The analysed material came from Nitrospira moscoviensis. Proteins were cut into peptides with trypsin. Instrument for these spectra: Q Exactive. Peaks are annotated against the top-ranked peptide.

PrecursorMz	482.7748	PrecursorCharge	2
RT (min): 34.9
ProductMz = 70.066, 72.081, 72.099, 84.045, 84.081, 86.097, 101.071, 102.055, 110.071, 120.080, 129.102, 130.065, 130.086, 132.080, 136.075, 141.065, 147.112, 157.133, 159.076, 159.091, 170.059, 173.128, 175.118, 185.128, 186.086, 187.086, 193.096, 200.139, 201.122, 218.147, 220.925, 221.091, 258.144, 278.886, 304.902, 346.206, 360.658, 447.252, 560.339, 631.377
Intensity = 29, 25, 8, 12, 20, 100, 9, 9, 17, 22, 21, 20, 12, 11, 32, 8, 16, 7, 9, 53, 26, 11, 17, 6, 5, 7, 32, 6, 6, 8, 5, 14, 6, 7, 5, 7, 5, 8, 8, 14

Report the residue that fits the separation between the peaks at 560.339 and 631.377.
The observed gap, 71.038, agrees with the residue mass of alanine (A), 71.037.

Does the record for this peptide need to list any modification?
No modifications to list.

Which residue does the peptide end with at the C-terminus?
Lysine (K).

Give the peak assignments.
| m/z | ion |
|---|---|
| 84.081 | K-NH3 immonium |
| 86.097 | L/I immonium |
| 129.102 | y1-H2O |
| 130.086 | y1-NH3 |
| 136.075 | Y immonium |
| 147.112 | y1 |
| 193.096 | a2 |
| 200.139 | y2-H2O |
| 201.122 | y2-NH3 |
| 218.147 | y2 |
| 221.091 | b2 |
| 346.206 | y4 |
| 447.252 | y5 |
| 560.339 | y6 |
| 631.377 | y7 |

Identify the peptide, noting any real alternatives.
GYIALTGAAK
ID confidence: very strong, 99%
Competing matches: none found

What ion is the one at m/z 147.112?
m/z 147.112 represents y1, namely the last residue (K), charge 1+.

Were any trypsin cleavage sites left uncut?
No, none.

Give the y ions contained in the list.
y1, y2, y4, y5, y6 and y7.

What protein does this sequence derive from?
Putative NiFe hydrogenase small subunit (hupS, A0A088NA13), residues 297 to 306.